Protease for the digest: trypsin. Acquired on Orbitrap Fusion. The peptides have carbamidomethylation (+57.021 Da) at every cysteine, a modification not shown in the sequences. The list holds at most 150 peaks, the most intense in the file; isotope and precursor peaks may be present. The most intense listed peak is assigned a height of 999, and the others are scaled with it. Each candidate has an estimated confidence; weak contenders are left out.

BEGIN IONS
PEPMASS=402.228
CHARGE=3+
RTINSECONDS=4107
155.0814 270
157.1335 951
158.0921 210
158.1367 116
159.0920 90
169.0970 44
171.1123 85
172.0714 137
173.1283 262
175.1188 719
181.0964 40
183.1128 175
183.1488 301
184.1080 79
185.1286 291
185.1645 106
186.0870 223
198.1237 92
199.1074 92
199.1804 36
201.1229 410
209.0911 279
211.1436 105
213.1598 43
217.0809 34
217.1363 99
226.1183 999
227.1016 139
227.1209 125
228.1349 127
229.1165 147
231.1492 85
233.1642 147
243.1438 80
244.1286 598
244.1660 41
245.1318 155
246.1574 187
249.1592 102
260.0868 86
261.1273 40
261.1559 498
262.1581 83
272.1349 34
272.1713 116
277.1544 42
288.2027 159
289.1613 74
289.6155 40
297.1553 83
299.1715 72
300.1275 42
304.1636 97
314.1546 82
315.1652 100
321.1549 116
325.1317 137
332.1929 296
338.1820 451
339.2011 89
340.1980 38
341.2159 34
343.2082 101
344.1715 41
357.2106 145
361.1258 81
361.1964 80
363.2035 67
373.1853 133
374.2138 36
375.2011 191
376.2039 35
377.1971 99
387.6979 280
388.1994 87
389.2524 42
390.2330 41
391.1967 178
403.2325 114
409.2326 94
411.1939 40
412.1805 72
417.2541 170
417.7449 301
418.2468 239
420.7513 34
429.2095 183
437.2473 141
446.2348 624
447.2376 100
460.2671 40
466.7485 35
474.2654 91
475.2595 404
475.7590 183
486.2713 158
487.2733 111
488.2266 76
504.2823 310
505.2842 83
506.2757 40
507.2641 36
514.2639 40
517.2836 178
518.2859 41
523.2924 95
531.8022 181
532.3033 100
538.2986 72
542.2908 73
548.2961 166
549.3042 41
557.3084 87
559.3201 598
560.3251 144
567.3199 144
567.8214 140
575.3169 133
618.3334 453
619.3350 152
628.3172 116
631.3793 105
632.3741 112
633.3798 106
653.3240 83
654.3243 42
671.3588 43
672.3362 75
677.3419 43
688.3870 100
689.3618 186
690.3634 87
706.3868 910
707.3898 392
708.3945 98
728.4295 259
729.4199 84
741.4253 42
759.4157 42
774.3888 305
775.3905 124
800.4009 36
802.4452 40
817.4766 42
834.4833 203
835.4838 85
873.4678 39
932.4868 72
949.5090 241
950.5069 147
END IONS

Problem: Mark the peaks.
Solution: y_2-H2O (243.14); y_2-NH3 (244.13); y_2-NH3 isotope (245.13); y_2 (261.16); y_2 isotope (262.16); int INA (299.17); y_3-NH3 (315.17); y_3 (332.19); int LDK (357.21); int FIN (375.20); int FIN isotope (376.20); int KFI (389.25); int DKF (391.20); y_7-NH3^2 (409.23); y_7^2 (417.74); y_7^2 isotope (418.25); y_4-NH3 (429.21); b_8^2 (437.25); y_4 (446.23); y_4 isotope (447.24); y_8-NH3^2 (466.75); y_8^2 (475.26); y_8^2 isotope (475.76); int LDKF (504.28); int LDKF isotope (505.28); y_9-NH3^2 (523.29); y_9^2 (531.80); y_9^2 isotope (532.30); y_5-NH3 (542.29); y_5 (559.32); y_5 isotope (560.33); y_10^2 (567.32); y_10^2 isotope (567.82); y_6-NH3 (689.36); y_6-NH3 isotope (690.36); y_6 (706.39); y_6 isotope (707.39); y_6 2nd isotope (708.39); b_7-H2O (741.43); y_7 (834.48); y_7 isotope (835.48); y_8-NH3 (932.49); y_8 (949.51); y_8 isotope (950.51)

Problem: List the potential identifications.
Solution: AALDKFINANK (99%)

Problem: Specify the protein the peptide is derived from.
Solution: Peptide chain release factor 3 (prfC, Q5LQ01, Ruegeria pomeroyi), residues 484 to 494.

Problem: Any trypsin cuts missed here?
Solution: 1 (after K5).

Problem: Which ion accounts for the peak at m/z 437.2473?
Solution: Assignment for m/z 437.2473: b_8^2, i.e. the first 8 residues (AALDKFIN), charge 2+.

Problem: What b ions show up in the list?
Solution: b8.